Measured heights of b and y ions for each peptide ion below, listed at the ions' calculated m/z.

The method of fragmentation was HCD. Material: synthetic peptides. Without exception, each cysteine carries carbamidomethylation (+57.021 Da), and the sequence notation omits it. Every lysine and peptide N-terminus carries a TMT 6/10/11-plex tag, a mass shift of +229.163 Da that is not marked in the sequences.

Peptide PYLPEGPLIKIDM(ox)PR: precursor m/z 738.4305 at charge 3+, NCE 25
175.119 | 17 y(1)
272.172 | 69 y(2)
419.207 | 482 y(3)
490.286 | 69 b(2)
502.792 | 17 y(6)^2
534.234 | 17 y(4)
559.334 | 17 y(7)^2
603.370 | 258 b(3)
647.318 | 34 y(5)
664.402 | 52 y(9)^2
692.913 | 379 y(10)^2
783.987 | 86 b(10)^2
805.961 | 344 y(12)^2
829.466 | 190 b(5)
840.529 | 52 b(11)^2
862.503 | 69 y(13)^2
886.487 | 69 b(6)
898.042 | 999 b(12)^2
944.034 | 52 y(14)^2
971.560 | 121 b(13)^2
1004.576 | 17 y(6)
1020.086 | 17 b(14)^2
1096.624 | 34 b(8)

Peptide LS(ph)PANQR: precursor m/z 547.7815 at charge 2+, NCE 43
175.119 | 999 y(1)
303.178 | 110 y(2)
343.254 | 350 b(1)
417.220 | 80 y(3)
510.253 | 60 b(2)
585.310 | 809 y(5)

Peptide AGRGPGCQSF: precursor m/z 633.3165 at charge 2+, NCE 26
166.086 | 170 y(1)
253.118 | 360 y(2)
301.207 | 290 b(1)
363.216 | 190 b(6)^2
381.177 | 90 y(3)
443.232 | 120 b(7)^2
507.261 | 519 b(8)^2
514.330 | 280 b(3)
550.777 | 999 b(9)^2
571.351 | 170 b(4)
695.282 | 210 y(6)
752.303 | 210 y(7)
965.426 | 160 y(9)

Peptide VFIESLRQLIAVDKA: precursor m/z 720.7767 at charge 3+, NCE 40
329.239 | 490 b(1)
447.313 | 999 y(2)
476.307 | 340 b(2)
537.829 | 220 b(7)^2
562.340 | 260 y(3)
589.391 | 270 b(3)
601.858 | 80 b(8)^2
621.890 | 50 y(9)^2
658.400 | 120 b(9)^2
661.408 | 360 y(4)
714.942 | 120 b(10)^2
718.434 | 340 b(4)
721.948 | 230 y(11)^2
732.445 | 420 y(5)
750.461 | 190 b(11)^2
786.470 | 80 y(12)^2
799.995 | 60 b(12)^2
805.466 | 260 b(5)
843.012 | 120 y(13)^2
845.529 | 210 y(6)
857.509 | 509 b(13)^2
916.546 | 310 y(14)^2
918.550 | 120 b(6)
958.613 | 170 y(7)
1086.672 | 100 y(8)
1428.878 | 40 b(10)

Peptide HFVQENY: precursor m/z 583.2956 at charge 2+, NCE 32
182.081 | 150 y(1)
296.124 | 80 y(2)
367.229 | 390 b(1)
371.216 | 430 b(4)^2
435.737 | 240 b(5)^2
492.759 | 70 b(6)^2
514.298 | 749 b(2)
613.366 | 999 b(3)
741.424 | 440 b(4)
870.467 | 270 b(5)
984.510 | 120 b(6)